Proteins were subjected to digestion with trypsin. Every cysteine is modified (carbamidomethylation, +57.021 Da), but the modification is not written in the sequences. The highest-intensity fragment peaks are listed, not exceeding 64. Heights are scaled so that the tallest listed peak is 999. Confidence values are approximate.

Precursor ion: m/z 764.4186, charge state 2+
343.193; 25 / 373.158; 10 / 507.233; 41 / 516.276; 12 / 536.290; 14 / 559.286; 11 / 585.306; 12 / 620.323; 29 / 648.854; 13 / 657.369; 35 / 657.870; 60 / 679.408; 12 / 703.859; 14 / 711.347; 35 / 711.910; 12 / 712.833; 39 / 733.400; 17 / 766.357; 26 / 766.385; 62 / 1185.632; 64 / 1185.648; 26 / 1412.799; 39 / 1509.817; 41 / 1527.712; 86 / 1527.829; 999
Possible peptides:
- DVKPQNIIISTDGK 90%
Explained intensity: 71%
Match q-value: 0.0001
Neutral mass: 1526.823 Da
Order not fixed by the main ion series: P4-I7, S10-K14
Fragment matches:
* 343.19 = b3
* 507.23 = y5
* 536.29 = y10-NH3++
* 620.32 = y6
* 648.85 = y12-NH3++
* 657.37 = y12++
* 733.40 = y7
* 1185.65 = y11
* 1412.80 = y13
* 1527.83 = precursor